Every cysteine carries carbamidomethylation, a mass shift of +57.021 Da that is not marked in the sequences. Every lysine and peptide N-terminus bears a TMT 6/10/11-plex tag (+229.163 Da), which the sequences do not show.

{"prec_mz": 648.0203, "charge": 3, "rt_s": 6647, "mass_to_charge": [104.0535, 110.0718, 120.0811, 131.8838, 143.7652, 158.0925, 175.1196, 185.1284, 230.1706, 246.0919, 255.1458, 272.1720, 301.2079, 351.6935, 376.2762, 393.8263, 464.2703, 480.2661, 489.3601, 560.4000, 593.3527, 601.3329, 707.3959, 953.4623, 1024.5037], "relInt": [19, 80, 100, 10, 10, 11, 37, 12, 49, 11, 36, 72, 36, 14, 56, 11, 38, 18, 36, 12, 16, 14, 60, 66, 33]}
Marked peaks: 376.2762 y1 +K; 489.3601 y2 +I; 560.4000 y3 +A; 480.2661 b2 +SY; 593.3527 b3 +L; 707.3959 b4 +N; 953.4623 b6 +MD; 1024.5037 b7 +A; 104.0535 immonium M; 230.1706 cleaved tag
Proposed sequence: SYLNMDAIMNAIK [0.99]
Mods: only the fixed ones
Elemental formula: C80[13C]8H146N18[15N]2O24S2
Explained intensity: 43%
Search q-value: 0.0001
Order not shown by the fragments: S1-Y2, M5-D6, I8-N10

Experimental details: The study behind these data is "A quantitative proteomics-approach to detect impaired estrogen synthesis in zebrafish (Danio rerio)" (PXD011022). Origin (species): Danio rerio. Conditions of this sample: material: liver; time: 21 days exposure. Enzyme: trypsin. For these measurements the instrument was Q Exactive.